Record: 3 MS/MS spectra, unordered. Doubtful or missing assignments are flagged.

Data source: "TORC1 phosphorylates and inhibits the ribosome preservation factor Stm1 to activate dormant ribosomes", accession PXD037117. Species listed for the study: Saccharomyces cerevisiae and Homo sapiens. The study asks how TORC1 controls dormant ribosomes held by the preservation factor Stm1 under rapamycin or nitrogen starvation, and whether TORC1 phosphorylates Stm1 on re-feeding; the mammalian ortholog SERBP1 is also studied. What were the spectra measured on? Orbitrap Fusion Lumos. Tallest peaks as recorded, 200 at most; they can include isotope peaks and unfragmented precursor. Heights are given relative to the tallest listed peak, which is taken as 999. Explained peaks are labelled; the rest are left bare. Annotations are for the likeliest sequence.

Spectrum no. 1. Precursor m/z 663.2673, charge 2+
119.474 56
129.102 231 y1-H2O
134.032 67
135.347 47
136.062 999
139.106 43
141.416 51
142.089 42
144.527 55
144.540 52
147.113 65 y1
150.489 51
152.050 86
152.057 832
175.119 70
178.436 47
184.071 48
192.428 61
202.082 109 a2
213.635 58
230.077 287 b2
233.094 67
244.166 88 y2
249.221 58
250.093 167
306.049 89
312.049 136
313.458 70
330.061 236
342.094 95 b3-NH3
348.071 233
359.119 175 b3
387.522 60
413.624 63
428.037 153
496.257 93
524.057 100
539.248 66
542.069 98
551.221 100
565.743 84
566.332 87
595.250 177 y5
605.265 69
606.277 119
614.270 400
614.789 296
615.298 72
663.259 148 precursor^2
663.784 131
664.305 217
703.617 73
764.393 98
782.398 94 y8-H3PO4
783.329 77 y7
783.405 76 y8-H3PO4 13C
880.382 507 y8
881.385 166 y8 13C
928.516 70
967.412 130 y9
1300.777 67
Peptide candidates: {"NDESPSTPSS[Phospho]PK": 0.80, "NDESPSTPS[Phospho]SPK": 0.15}
Too few site-determining ions to place the modification firmly.

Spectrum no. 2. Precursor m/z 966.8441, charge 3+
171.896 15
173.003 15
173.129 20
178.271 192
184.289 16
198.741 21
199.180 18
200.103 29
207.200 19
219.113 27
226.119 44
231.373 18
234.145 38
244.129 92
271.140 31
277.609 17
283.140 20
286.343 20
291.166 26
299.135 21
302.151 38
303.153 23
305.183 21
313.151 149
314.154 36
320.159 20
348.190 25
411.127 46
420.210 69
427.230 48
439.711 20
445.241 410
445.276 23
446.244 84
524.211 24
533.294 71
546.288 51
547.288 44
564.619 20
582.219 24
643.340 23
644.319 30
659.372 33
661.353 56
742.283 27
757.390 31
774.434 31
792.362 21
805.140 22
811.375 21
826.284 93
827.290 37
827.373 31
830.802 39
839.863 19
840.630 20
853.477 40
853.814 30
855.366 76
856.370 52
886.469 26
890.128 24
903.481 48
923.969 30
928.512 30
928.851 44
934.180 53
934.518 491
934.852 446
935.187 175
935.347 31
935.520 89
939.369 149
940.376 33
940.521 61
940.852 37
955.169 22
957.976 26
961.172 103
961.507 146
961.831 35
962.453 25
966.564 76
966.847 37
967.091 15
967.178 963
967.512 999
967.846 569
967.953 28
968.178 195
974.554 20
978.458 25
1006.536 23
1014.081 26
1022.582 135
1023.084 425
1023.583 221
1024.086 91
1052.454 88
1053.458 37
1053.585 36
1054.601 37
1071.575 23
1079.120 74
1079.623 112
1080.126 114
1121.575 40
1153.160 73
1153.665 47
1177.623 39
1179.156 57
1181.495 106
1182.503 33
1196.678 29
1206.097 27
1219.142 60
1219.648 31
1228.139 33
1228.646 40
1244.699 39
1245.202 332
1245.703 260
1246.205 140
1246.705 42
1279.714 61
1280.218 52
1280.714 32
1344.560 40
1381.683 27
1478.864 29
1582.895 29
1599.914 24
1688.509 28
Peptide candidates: unknown

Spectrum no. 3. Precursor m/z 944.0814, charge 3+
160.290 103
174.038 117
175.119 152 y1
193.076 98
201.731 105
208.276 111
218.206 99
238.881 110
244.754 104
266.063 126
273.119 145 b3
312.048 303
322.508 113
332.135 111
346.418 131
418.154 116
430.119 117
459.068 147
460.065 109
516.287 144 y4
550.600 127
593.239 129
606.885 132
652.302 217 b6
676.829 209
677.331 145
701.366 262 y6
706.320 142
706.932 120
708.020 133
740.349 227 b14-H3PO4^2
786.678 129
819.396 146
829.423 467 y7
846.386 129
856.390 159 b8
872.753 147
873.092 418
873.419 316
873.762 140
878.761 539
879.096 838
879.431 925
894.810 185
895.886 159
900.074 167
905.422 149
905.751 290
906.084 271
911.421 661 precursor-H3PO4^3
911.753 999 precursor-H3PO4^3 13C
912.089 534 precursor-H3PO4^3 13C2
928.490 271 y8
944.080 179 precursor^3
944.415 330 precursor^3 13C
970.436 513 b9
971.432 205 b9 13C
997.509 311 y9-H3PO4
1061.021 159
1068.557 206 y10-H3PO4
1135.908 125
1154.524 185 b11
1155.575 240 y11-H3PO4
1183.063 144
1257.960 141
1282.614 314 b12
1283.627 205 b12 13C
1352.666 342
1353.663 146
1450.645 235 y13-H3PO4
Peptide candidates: {"ASNLEHGFNPSKS[Phospho]QSAS[Phospho]VQNANNLR": 0.80, "ASNLEHGFNPS[Phospho]KSQSAS[Phospho]VQNANNLR": 0.15}
Too few site-determining ions to place the modification firmly.